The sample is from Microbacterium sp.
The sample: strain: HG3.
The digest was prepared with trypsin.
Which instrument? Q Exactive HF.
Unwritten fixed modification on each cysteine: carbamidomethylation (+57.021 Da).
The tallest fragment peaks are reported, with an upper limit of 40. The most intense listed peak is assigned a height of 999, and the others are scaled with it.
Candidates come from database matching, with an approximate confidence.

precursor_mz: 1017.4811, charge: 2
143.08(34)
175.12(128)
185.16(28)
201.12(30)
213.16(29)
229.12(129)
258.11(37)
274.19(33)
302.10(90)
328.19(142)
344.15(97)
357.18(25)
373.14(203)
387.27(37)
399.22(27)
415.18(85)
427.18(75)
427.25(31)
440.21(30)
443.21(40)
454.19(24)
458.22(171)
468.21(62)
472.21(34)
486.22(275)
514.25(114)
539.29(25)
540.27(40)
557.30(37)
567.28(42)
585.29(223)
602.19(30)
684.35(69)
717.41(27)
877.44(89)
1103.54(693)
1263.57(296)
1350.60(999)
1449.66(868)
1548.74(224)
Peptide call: AADDLVVSCPECGCILVR (almost certain, 99%)
PTMs: only the fixed ones
Formula: C83H140N24O29S3
Explained intensity: 92%
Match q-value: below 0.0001
Residues whose order the peaks leave open: P10-E11, G13-I15
Assignments: 143.08 b2 | 175.12 y1 | 185.16 internal LV-28 | 201.12 internal DL-28 | 213.16 internal LV | 229.12 internal DL | 258.11 b3 | 274.19 y2 | 302.10 internal ADD | 328.19 internal DLV | 344.15 internal DDL | 373.14 b4 | 387.27 y3 | 415.18 internal ADDL | 443.21 internal DDLV | 458.22 a5 | 468.21 b5-18 | 486.22 b5 | 557.30 a6 | 567.28 b6-18 | 585.29 b6 | 684.35 b7 | 717.41 y6 | 877.44 y7 | 1103.54 y9 | 1263.57 y10 | 1350.60 y11 | 1449.66 y12 | 1548.74 y13